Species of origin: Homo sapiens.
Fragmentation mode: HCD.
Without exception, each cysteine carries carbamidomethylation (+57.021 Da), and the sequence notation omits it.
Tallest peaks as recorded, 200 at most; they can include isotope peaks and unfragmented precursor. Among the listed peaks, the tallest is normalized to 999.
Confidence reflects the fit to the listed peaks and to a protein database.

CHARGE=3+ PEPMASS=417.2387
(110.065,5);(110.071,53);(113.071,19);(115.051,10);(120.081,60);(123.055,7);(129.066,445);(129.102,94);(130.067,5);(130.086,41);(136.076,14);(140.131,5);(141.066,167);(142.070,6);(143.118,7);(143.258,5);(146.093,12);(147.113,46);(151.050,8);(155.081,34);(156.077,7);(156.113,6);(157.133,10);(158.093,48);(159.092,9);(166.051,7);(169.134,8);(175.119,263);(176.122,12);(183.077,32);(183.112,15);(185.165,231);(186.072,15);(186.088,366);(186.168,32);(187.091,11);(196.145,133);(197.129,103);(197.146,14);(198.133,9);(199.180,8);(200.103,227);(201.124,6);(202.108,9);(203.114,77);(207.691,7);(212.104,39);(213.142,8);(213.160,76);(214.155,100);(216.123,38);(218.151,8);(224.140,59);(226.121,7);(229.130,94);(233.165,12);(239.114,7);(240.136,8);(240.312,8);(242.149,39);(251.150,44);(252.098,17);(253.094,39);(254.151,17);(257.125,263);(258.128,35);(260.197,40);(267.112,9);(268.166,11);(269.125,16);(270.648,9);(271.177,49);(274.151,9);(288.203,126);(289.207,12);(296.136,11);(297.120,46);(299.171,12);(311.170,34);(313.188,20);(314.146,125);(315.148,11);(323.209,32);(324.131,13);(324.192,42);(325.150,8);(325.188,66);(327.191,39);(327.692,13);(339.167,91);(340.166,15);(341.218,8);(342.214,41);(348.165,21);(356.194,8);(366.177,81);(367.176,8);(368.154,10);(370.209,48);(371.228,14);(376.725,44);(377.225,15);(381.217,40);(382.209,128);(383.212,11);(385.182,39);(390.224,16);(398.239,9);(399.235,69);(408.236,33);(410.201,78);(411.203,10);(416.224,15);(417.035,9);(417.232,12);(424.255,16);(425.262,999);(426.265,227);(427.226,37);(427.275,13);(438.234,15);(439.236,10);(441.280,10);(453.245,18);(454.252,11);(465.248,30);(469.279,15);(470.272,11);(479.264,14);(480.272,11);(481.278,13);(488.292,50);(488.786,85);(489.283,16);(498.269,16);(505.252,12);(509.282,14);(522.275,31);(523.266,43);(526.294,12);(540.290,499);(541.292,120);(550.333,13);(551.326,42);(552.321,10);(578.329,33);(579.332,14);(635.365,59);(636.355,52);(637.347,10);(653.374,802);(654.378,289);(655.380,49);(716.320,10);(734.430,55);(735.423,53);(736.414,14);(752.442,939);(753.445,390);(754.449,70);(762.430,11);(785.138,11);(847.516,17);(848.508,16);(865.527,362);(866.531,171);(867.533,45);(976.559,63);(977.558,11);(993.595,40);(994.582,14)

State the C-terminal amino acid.
R = arginine.

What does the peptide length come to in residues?
A total of 12 residues.

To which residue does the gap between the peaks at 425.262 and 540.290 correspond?
Here the gap is 115.028, a match for aspartate (D) with its residue mass of 115.027.

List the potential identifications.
{"AGGAQIVIDHLR": 0.99}

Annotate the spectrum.
  110.071 imm H
  115.051 internal GG
  129.066 b2
  158.093 a3
  175.119 y1
  176.122 y1 13C
  185.165 internal IV-CO
  186.088 b3
  186.168 internal IV-CO 13C
  187.091 b3 13C
  200.103 internal AQ
  213.160 internal IV
  214.155 internal QI-CO
  229.130 a4
  239.114 b4-H2O
  242.149 internal QI
  251.150 internal HL
  253.094 internal DH
  257.125 b4
  258.128 b4 13C
  270.648 y4 2+
  271.177 y2-NH3
  288.203 y2
  289.207 y2 13C
  313.188 internal AQI
  314.146 internal GGAQ
  315.148 internal GGAQ 13C
  327.191 y5 2+
  327.692 y5 2+ 13C
  341.218 internal QIV
  366.177 internal IDH
  367.176 internal IDH 13C
  368.154 b5-NH3
  370.209 internal GAQI
  376.725 y6 2+
  377.225 y6 2+ 13C
  385.182 b5
  408.236 y3-NH3
  425.262 y3
  426.265 y3 13C
  465.248 internal VIDH
  470.272 a6
  479.264 internal IDHL
  488.292 y8-H2O 2+
  488.786 y8-NH3 2+
  489.283 y8-NH3 2+ 13C
  498.269 b6
  522.275 y4-H2O
  523.266 y4-NH3
  540.290 y4
  541.292 y4 13C
  552.321 y10-H2O 2+
  635.365 y5-H2O
  653.374 y5
  654.378 y5 13C
  655.380 y5 13C2
  734.430 y6-H2O
  752.442 y6
  753.445 y6 13C
  754.449 y6 13C2
  847.516 y7-H2O
  848.508 y7-NH3
  865.527 y7
  866.531 y7 13C
  867.533 y7 13C2
  976.559 y8-NH3
  977.558 y8-NH3 13C

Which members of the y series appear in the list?
y1, y2, y3, y4, y5, y6 and y7.

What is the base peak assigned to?
At m/z 425.262 the ion is y3, which denotes the last 3 residues (HLR), charge 1+.

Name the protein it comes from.
Rap1 GTPase-GDP dissociation stimulator 1 (RAP1GDS1, P52306), residues 130 to 141.